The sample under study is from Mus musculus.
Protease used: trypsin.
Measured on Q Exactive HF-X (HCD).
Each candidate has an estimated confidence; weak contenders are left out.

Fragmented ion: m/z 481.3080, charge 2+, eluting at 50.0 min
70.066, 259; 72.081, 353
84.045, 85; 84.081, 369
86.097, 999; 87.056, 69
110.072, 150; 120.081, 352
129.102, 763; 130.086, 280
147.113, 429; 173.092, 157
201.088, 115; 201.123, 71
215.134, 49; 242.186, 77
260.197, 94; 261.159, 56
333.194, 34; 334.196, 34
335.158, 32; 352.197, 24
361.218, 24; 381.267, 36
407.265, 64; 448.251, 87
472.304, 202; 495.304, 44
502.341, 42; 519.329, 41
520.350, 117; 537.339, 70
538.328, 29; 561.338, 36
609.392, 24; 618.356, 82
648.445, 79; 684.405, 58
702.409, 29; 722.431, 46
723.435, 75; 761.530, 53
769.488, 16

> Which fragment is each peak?
imm E-H2O 84.045; imm K-NH3 84.081; imm L/I 86.097; imm F 120.081; y1-H2O+ 129.102; y1-NH3+ 130.086; y1+ 147.113; a2+ 173.092; b2+ 201.088; y2-H2O+ 242.186; y2+ 260.197; int(LF) 261.159; y6++ 381.267; y3+ 407.265; precursor-H2O++ 472.304; y4-H2O+ 502.341; y4+ 520.350; b5-H2O+ 537.339; b5-NH3+ 538.328; y5+ 648.445; b6-H2O+ 684.405; y6+ 761.530

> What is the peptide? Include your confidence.
1) EALKLFLK: 0.99

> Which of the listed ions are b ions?
b2.